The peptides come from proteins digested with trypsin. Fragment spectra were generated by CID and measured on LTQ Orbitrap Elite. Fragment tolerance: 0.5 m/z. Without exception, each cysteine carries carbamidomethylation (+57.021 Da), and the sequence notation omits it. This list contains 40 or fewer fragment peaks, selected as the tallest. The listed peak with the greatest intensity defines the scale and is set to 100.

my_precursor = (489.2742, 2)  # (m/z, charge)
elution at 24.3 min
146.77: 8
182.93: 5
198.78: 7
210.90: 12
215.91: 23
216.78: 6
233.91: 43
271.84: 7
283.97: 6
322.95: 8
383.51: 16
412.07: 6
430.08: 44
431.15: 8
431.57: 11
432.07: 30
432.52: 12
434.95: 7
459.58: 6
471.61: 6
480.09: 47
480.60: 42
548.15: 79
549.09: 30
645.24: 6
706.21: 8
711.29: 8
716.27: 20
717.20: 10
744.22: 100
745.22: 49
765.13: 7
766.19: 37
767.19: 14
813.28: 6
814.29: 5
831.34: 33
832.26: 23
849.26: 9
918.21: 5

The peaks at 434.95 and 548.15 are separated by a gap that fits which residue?
Observed difference: 113.20. Matching residue: leucine or isoleucine (L/I). Residue mass: 113.08.

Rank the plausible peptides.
{"RDYIPVSK": 0.99}

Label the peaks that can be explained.
233.91 = y2 +SK, 430.08 = y4 +PV, 706.21 = y6 +YI, 434.95 = b3 +RDY, 548.15 = b4 +I, 645.24 = b5 +P, 744.22 = b6 +V, 831.34 = b7 +S, 412.07 = y4-H2O, 813.28 = b7-H2O, 716.27 = a6, 215.91 = y2-H2O or y4²⁺, 480.09 = p-H2O²⁺, 431.15 = y4 iso1, 549.09 = b4 iso1, 745.22 = b6 iso1, 832.26 = b7 iso1

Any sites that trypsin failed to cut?
1 left uncut: after R1.

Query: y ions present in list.
y2, y4 and y6.

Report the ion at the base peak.
For m/z 744.22, the assignment is b6: the first 6 residues (RDYIPV), charge 1+.

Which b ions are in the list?
b3, b4, b5, b6 and b7.